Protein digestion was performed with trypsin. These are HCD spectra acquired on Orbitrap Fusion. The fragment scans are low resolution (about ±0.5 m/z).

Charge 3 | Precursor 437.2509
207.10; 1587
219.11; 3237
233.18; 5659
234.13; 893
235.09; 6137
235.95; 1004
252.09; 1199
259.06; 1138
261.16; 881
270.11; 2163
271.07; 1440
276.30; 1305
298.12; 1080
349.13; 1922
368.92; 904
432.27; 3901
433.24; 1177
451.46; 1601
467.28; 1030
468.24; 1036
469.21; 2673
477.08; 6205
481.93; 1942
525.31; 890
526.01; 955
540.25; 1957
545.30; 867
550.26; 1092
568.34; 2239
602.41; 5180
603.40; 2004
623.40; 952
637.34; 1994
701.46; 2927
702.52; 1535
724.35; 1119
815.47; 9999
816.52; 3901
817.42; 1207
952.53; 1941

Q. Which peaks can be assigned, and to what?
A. 815.47 (y8), 477.08 (y9++), 233.18 (a2), 602.41 (y6), 432.27 (y4), 816.52 (y8 13C), 701.46 (y7), 568.34 (b11++), 603.40 (y6 13C), 952.53 (y9), 702.52 (y7 13C), 276.30 (y2), 433.24 (y4 13C), 467.28 (a4), 525.31 (y10++), 261.16 (b2), 545.30 (y5)

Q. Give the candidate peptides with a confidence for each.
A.
  IFPHNVGLGVTR	99%

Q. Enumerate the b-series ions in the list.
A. b2 and b11.

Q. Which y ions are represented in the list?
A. y2, y4, y5, y6, y7, y8, y9 and y10.

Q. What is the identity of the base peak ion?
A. Ion y8 is the peak at m/z 815.47: the last 8 residues (NVGLGVTR), charge 1+.